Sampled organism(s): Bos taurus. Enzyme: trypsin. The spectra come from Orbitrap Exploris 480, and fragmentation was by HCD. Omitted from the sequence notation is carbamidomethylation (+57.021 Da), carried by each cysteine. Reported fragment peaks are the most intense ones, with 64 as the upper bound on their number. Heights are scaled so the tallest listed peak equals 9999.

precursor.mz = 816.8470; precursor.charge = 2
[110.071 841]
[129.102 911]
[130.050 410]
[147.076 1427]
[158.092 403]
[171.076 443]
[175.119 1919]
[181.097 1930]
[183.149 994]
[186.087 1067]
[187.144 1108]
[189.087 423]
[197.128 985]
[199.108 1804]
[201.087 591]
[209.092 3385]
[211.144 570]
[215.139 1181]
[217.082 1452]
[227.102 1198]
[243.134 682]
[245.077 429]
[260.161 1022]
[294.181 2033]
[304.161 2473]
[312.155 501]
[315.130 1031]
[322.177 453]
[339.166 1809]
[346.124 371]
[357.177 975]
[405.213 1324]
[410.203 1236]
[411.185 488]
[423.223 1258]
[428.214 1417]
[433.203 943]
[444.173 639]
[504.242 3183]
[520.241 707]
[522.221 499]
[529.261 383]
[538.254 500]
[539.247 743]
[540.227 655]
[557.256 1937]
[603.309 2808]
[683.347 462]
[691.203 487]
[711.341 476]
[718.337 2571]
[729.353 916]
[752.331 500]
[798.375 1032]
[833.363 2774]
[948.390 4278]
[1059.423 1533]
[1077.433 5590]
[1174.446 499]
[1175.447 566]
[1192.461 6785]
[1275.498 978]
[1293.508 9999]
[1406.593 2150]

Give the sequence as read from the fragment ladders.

With a charge of 2+, the precursor at m/z 816.8470 amounts to 1631.679 Da as a neutral molecule.

From the C-terminus, the y series, with water plus one proton (19.018) as its origin:
y1 175.119: +156.101 = R
y2 304.161: +129.042 = E
y3 433.203: +129.042 = E
y4 504.242: +71.039 = A
y5 603.309: +99.067 = V
y6 718.337: +115.028 = D
y7 833.363: +115.026 = D
y8 948.390: +115.027 = D
y9 1077.433: +129.043 = E
y10 1192.461: +115.028 = D
y11 1293.508: +101.047 = T
y12 1406.593: +113.085 = L/I
Delta mass, final y ion to intact peptide (MH+): 226.09 = possibly E + P (order not shown)

From these steps alone: {226.09}LTDEDDDVAEER. Any L could be I.

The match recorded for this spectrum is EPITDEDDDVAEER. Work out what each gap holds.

226.09: EP, 226.095 by calculation
Peptide mass: 1631.680 Da (calculated).

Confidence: very high
Fragment annotation: y1 (175.12), y2 (304.16), y3 (433.20), y4 (504.24), y5 (603.31), y6 (718.34), y7 (833.36), y8 (948.39), y9 (1077.43), y10 (1192.46), y11 (1293.51), y12 (1406.59), y13^2 (752.33), b2 (227.10), y1-NH3 (158.09), y9-H2O (1059.42), y10-H2O (1174.45), y11-H2O (1275.50), b2-H2O (209.09), b3-H2O (322.18), b4-H2O (423.22), b5-H2O (538.25), a2 (199.11), int. PI-CO (183.15), int. IT-CO (187.14), int. TD-CO (189.09), int. IT-H2O (197.13), int. AE (201.09), int. PI (211.14), int. IT (215.14), int. TD (217.08), int. DE (245.08), int. TDE (346.12), y10-H2O 13C (1175.45)